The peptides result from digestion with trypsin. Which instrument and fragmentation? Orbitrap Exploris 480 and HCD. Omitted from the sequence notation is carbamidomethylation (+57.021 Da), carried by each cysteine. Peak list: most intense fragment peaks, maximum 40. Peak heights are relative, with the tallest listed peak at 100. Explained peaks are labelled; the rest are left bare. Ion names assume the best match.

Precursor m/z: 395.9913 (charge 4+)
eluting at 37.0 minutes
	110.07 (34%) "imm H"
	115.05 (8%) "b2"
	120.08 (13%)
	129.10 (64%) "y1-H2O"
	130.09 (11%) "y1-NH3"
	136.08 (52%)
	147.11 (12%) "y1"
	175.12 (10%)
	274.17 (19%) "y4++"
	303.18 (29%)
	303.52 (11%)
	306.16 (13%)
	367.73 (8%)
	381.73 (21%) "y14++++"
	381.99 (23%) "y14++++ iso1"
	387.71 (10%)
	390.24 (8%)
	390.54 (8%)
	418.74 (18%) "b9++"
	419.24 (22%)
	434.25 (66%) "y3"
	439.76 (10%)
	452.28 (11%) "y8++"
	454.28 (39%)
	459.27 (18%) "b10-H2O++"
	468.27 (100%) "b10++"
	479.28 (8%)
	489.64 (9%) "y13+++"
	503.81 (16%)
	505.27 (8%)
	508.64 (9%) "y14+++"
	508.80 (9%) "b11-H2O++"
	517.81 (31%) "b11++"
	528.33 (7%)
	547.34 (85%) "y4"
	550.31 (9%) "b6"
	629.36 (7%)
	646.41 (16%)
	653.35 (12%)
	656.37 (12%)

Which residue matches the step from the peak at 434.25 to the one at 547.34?
The spacing comes out at 113.09. That corresponds to leucine or isoleucine (L/I), residue mass 113.08.

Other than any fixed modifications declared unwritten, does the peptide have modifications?
No.

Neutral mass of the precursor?
That works out to 1579.936 Da: (m/z − 1.00728) × 4.

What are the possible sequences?
GGGHKIKGTVVLMRK (prob. 99%)